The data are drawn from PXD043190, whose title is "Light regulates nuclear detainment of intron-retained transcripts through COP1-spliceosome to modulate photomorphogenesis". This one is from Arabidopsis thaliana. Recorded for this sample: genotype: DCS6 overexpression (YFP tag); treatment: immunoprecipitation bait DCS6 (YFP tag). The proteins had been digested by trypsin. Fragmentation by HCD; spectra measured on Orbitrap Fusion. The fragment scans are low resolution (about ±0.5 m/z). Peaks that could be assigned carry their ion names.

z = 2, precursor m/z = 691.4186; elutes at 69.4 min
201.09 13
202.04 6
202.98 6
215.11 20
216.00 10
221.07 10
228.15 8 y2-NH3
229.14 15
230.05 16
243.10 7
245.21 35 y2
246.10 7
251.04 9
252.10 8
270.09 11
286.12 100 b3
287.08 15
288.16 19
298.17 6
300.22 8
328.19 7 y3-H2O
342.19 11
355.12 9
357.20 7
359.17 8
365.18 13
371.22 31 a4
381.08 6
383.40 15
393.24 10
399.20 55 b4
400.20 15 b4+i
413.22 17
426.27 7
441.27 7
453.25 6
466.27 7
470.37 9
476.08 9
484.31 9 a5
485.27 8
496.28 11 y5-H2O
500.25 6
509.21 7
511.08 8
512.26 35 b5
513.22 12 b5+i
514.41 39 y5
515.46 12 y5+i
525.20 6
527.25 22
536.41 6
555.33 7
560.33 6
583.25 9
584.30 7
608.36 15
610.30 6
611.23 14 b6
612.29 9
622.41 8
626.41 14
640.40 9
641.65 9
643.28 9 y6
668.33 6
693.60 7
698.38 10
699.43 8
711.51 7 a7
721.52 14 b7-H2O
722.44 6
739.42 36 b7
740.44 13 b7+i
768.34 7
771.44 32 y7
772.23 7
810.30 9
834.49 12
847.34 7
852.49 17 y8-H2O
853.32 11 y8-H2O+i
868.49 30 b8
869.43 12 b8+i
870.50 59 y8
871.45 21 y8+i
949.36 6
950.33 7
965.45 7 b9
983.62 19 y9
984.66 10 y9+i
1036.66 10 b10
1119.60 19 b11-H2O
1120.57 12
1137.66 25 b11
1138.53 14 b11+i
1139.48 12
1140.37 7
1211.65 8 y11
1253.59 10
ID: AVDLIVKEPATLL
Certainty: 99%
Molecular formula: C64H112N14O19 | Calculated mass: 1380.8228 Da | Precursor mass error: -0.1 ppm | Matched intensity: 55% | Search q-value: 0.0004 | Cleavage: one end was not made by the enzyme